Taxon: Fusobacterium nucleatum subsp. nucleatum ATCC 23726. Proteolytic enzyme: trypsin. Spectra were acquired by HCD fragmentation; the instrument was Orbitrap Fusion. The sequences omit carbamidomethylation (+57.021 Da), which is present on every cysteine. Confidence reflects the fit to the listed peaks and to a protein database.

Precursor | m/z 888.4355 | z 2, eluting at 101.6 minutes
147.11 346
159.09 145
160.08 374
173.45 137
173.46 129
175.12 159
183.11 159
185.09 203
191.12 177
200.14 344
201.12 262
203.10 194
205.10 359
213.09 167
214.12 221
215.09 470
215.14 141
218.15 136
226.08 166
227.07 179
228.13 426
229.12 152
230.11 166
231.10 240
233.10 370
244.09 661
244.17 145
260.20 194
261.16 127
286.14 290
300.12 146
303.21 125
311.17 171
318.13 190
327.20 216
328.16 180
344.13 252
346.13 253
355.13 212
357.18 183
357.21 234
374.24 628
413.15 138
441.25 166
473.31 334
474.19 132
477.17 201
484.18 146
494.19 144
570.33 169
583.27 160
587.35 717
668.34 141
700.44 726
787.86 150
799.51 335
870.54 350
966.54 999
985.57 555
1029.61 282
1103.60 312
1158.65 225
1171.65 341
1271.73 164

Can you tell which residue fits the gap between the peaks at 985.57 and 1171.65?
The gap equals 186.08 and corresponds to tryptophan (W), which has a residue mass of 186.08.

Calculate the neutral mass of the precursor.
Subtract 1.00728 from the m/z and multiply the result by 2: 1774.856 Da.

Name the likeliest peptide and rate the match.
- MTEDQWDAVINVNLK | 0.99

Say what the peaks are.
147.11 = y1, 260.20 = y2, 374.24 = y3, 473.31 = y4, 587.35 = y5, 700.44 = y6, 799.51 = y7, 870.54 = y8, 985.57 = y9, 1171.65 = y10, 233.10 = b2, 477.17 = b4, 357.21 = y3-NH3, 570.33 = y5-NH3, 215.09 = b2-H2O, 344.13 = b3-H2O, 205.10 = a2, 286.14 = int. DAV, 327.20 = int. VIN, 328.16 = int. NVN, 346.13 = int. TED, 441.25 = int. INVN, 474.19 = int. TEDQ, 159.09 = immonium W

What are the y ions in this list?
y1, y2, y3, y4, y5, y6, y7, y8, y9 and y10.

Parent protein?
3-oxoacyl-[acyl-carrier-protein] reductase (fabG, D5RE93), residues 98 to 112.